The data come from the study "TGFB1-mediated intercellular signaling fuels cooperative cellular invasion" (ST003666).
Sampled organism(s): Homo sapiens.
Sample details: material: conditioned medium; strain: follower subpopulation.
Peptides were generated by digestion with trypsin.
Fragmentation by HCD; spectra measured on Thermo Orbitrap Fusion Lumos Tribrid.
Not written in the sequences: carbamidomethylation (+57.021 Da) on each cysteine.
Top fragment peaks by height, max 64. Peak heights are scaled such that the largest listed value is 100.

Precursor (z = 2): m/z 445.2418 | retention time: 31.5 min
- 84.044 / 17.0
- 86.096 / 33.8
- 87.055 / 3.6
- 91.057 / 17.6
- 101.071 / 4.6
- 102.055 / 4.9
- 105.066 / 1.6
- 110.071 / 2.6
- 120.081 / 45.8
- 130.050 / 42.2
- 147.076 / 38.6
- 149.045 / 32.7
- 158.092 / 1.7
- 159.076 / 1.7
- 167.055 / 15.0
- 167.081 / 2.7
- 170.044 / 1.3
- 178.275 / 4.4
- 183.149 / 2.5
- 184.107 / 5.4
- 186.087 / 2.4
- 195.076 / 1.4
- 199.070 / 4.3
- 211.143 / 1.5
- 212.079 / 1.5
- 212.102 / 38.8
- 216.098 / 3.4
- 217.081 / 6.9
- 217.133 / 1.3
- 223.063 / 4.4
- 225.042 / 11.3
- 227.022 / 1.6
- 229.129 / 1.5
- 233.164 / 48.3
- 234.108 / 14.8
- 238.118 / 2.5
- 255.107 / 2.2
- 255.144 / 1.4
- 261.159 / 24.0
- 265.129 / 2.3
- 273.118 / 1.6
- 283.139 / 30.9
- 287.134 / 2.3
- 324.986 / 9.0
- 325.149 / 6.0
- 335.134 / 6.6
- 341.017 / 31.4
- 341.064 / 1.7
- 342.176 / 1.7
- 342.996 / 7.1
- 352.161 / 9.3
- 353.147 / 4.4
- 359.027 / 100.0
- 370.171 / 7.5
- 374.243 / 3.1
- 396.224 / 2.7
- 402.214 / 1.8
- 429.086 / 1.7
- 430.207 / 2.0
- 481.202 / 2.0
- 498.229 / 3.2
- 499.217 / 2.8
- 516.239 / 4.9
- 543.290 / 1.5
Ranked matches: {"FLIPNASQ": "strong"}
Elemental formula: C41H64N10O12 | Calculated monoisotopic mass: 888.4705 Da | Mass error: -1.7 ppm | Cleavages seen: 4 of 7 | From protein: 14-3-3 protein zeta/delta (YWHAZ, P63104) | Location: 104-111 | Species: Homo sapiens | Observed mass: 888.469 Da | Peptide ends: one end was not made by the enzyme
Labelled peaks:
147.08  y1
234.11  y2
516.24  y5
261.16  b2
374.24  b3
130.05  y1-17
216.10  y2-18
217.08  y2-17
287.13  y3-18
498.23  y5-18
499.22  y5-17
233.16  a2
255.11  int. NAS-18
273.12  int. NAS
283.14  int. PNA
370.17  int. PNAS
396.22  int. IPNA
84.04  immonium Q-17
86.10  immonium L/I
87.06  immonium N
101.07  immonium Q
120.08  immonium F